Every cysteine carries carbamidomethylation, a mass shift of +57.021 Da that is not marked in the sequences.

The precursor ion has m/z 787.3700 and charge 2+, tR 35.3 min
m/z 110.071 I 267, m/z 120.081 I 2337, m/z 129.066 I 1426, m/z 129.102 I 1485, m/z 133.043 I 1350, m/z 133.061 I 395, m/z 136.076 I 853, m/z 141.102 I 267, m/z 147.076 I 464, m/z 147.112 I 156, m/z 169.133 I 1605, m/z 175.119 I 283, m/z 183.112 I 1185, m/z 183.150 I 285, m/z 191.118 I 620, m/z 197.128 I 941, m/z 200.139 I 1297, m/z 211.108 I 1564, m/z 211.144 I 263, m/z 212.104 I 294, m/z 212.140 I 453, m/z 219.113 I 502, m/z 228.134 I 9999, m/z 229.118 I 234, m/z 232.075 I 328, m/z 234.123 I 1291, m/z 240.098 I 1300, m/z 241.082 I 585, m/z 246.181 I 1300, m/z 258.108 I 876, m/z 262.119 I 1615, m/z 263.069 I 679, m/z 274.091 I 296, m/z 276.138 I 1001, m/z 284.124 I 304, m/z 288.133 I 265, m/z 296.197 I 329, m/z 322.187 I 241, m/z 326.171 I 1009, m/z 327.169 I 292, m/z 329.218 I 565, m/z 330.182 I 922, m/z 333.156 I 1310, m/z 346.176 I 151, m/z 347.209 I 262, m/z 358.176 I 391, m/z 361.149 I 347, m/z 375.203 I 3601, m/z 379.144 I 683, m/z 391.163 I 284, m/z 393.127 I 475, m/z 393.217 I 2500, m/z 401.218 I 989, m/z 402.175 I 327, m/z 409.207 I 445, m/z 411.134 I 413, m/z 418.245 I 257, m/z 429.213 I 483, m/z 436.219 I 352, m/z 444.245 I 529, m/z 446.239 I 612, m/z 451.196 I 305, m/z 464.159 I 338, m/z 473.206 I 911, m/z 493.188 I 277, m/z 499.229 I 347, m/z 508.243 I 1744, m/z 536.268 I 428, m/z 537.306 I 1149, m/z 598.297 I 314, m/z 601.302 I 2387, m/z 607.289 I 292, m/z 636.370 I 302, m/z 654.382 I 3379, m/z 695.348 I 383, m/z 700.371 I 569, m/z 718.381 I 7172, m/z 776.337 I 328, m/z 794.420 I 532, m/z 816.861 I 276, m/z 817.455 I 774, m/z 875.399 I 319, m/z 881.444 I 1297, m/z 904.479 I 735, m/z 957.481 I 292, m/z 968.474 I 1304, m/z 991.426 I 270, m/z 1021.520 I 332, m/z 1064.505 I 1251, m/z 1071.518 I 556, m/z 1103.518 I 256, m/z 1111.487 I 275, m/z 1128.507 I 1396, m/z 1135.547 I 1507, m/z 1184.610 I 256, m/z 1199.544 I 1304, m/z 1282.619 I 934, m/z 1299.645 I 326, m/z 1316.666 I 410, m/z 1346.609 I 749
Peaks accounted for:
228.134	b(2)+
718.381	y(6)+
375.203	b(3)+
654.382	y(6)-CH4SO+
393.217	y(3)+
601.302	int. PLDM[+15.9949]K
120.081	imm F
508.243	y(4)+
262.119	int. NF
211.108	b(2)-NH3+
1135.547	y(10)-CH4SO+
1128.507	y(9)+
133.043	imm C(cam)
333.156	int. NFA
968.474	y(8)+
1199.544	y(10)+
246.181	y(2)+
200.139	a(2)+
881.444	y(7)+
234.123	int. NF-CO
1064.505	y(9)-CH4SO+
326.171	int. PLD
276.138	int. M[+15.9949]K
1282.619	y(11)-CH4SO+
473.206	int. PLDM[+15.9949]
136.076	imm Y
1346.609	y(11)+
904.479	y(8)-CH4SO+
379.144	int. FAC
263.069	int. DM[+15.9949]
191.118	int. FA-CO
446.239	b(4)+
700.371	y(6)-H2O+
329.218	y(3)-CH4SO+
444.245	y(4)-CH4SO+
219.113	int. FA
429.213	b(4)-NH3+
411.134	int. CSY
358.176	b(3)-NH3+
232.075	int. AC
183.150	int. PL-CO
391.163	int. DM[+15.9949]K
493.188	int. NFAC
1111.487	y(9)-NH3+
211.144	int. PL
347.209	a(3)+
418.245	a(4)+
229.118	int. LD
Likeliest peptide: INFACSYPLDM[+15.9949]KV (99%)
Chemical formula: C70H108N16O21S2 | Precursor error: -3.9 ppm | Explained intensity: 71% | From protein: Uromodulin (UMOD, P07911) | Residues: 421-433 | Organism: Homo sapiens | Stretches of unproven order: I1-N2, P8-L9, K12-V13

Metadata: The origin of the sample is Homo sapiens. Recorded for this sample: material: urine; clinical group: healthy; extract: protein fraction (ultrafiltration retentate, digested); fraction: fraction 3-5; method: LC-MS/MS, Q Exactive. Dissociation method: HCD.